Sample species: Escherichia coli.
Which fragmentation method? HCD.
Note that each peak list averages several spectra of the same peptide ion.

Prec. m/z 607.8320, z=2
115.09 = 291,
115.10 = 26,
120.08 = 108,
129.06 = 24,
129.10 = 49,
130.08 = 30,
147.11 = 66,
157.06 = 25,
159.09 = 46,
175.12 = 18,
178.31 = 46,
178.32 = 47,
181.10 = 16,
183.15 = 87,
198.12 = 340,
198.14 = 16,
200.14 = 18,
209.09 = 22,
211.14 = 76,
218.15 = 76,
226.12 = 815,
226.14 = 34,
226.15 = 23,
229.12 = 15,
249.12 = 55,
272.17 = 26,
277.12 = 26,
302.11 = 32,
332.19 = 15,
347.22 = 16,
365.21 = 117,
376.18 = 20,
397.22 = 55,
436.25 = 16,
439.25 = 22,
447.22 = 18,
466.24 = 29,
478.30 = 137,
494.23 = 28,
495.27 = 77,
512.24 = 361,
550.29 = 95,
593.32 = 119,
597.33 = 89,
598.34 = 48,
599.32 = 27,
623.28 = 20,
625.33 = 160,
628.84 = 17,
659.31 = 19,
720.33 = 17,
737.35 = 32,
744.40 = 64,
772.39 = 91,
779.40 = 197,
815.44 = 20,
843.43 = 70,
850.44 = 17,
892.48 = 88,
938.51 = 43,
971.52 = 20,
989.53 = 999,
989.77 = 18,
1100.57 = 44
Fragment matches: 147.11: y1 | 218.15: y2 | 365.21: y3 | 478.30: y4 | 593.32: y5 | 779.40: y6 | 892.48: y7 | 989.53: y8 | 495.27: y8^2+ | 226.12: b2 | 436.25: b4 | 737.35: b6 | 850.44: b7 | 129.10: y1-H2O | 130.08: y1-NH3 | 200.14: y2-H2O | 971.52: y8-H2O | 1100.57: y9-NH3 | 550.29: y9-H2O^2+ | 209.09: b2-NH3 | 720.33: b6-NH3 | 198.12: a2 | 599.32: parent-NH3^2+ | 183.15: internal PL-CO | 211.14: internal PL | 229.12: internal DI | 302.11: internal WD | 332.19: internal IFA | 376.18: internal DIF | 397.22: internal PLW | 447.22: internal DIFA | 512.24: internal PLWD | 625.33: internal PLWDI | 772.39: internal PLWDIF | 120.08: F immonium | 159.09: W immonium
Top hit: PQPLWDIFAK - near certain, 99%
Modified residues: none | Monoisotopic mass: 1213.6495 Da | Share of listed intensity explained: 79% | Organism: Escherichia coli | Order not fixed by the main ion series: P1-Q2